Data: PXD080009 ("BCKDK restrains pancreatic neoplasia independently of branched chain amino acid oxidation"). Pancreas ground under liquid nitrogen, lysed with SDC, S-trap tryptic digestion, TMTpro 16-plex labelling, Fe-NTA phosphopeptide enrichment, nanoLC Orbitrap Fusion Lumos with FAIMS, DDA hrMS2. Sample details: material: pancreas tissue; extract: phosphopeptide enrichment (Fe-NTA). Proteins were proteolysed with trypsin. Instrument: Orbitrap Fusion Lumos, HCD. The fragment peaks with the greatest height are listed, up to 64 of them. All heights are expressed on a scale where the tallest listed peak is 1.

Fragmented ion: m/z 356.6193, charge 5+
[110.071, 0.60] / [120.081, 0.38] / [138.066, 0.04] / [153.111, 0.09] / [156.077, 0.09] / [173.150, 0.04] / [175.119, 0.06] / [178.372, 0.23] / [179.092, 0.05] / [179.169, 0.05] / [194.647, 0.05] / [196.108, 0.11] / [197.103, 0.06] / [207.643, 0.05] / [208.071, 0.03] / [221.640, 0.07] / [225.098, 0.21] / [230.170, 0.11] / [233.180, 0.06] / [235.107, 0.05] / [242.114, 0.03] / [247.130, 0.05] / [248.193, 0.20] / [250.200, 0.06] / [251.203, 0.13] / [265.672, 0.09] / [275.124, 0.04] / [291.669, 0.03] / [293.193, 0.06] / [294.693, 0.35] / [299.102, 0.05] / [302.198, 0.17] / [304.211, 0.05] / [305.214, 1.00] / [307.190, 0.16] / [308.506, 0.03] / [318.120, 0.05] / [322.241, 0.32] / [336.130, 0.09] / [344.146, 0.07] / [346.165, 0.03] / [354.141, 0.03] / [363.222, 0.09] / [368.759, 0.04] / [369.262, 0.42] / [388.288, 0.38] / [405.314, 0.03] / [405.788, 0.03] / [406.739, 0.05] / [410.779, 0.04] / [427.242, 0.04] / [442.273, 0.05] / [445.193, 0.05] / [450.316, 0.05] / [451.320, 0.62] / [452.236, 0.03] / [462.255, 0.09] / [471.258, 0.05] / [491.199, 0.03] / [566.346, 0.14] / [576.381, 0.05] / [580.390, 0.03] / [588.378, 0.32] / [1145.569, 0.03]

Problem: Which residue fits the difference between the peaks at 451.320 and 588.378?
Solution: Observed difference: 137.058. Matching residue: histidine (H). Residue mass: 137.059.

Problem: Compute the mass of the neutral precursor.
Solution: Mass (neutral) 1778.060 Da, computed as (m/z − 1.00728) × 5.

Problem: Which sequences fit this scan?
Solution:
  (tmtpro)-K(tmtpro)TESHHK(tmtpro) | 0.99

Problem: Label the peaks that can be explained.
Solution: y1 (451.320), y2 (588.378), y2++ (294.693), y3++ (363.222), y4++ (406.739), y5++ (471.258), b1++ (369.262), y5-H2O++ (462.255), b2-H2O++ (410.779), int(ESH-H2O) (336.130), int(ESH) (354.141), int(ESHH) (491.199), imm(H) (110.071), whole tag (305.214)

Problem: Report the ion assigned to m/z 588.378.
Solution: At m/z 588.378 the ion is y2, which denotes the last 2 residues (HK), charge 1+.

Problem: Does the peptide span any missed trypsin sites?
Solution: 1 (after K1).

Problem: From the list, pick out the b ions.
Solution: b1.